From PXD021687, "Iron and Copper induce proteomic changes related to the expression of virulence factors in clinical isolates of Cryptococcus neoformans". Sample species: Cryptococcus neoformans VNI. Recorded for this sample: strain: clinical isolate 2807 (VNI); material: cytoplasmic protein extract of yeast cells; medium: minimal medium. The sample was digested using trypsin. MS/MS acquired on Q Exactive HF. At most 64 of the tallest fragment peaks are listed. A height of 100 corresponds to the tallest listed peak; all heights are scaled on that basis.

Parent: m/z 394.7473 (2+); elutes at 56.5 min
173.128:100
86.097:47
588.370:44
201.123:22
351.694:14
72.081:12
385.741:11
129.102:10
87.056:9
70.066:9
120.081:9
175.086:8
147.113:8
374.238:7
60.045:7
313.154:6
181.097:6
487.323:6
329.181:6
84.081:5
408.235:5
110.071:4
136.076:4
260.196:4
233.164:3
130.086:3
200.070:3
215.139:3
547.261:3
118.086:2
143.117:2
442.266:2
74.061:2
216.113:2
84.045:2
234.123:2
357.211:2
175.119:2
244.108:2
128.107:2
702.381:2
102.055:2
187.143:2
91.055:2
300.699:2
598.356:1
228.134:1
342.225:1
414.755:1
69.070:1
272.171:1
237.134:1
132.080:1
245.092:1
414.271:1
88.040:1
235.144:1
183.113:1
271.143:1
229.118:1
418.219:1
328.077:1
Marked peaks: y1 at 147.113; y2 at 260.196; y3 at 374.238; y4 at 487.323; y5 at 588.370; b2 at 201.123; y1-H2O at 129.102; y1-NH3 at 130.086; y3-NH3 at 357.211; y6-H2O++ at 342.225; b2-H2O at 183.113; a1 at 60.045; a2 at 173.128; prec-H2O++ at 385.741; internal LT-CO at 187.143; internal LT at 215.139; internal LN at 228.134; internal TLN at 329.181; internal LTLN at 442.266; imm T at 74.061; imm K-NH3 at 84.081; imm L/I at 86.097; imm N at 87.056
Candidates, best first:
1) SLTLNLK | 0.80
2) SITLNLK | 0.20
I/L variants: identical fragment masses.
Observed mass: 787.480 Da